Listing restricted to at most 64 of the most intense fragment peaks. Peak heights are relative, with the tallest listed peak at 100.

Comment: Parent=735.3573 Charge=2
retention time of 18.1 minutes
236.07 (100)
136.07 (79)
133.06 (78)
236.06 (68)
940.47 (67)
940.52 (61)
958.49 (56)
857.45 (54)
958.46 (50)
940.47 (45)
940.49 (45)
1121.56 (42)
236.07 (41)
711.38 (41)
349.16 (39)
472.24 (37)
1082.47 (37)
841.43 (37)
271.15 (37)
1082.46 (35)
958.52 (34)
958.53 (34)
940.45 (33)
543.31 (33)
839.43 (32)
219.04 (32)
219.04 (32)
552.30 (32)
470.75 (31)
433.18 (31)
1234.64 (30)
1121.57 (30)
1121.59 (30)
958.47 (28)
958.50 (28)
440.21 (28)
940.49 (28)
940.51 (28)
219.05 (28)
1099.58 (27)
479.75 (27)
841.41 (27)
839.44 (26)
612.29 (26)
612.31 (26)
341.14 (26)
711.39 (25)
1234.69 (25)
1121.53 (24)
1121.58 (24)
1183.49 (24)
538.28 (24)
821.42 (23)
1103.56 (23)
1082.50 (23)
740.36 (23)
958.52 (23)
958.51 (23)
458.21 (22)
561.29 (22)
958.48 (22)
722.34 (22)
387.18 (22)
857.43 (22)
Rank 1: VPSSSLGTQTYICN - 90%
Molecular formula: C62H100N16O23S
Monoisotopic mass: 1468.6868 Da
Precursor error: +9.0 ppm
Matched intensity: 33%
Bonds covered: 6 of 13
Measured neutral mass: 1468.700 Da
Annotated peaks:
  133.06 y1
  136.07 Imm-Y
  219.04 y2-NH3
  236.07 y2
  349.16 y3
  440.21 b5-H2O
  458.21 b5
  472.24 internal-PSSSL
  711.38 b8-H2O
  839.43 b9-H2O
  857.43 b9
  940.47 b10-H2O
  958.48 b10
  1082.47 y10-NH3
  1103.56 b11-H2O
  1121.56 b11
  1234.64 b12

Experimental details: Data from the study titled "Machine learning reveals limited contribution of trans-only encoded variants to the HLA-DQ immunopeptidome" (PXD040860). Derived from Homo sapiens. Conditions of this sample: run type: fraction series; strain: IHW09013; material: HLA-homozygous B lymphoblastoid cells; medium: RPMI with 15% fetal bovine serum and sodium pyruvate; extract: HLA-DQ-bound peptides (SPVL3 antibody affinity eluate); fraction: RP-HPLC fraction 19. Which protease was used? None; the peptides were measured undigested. Spectra from TripleTOF 5600.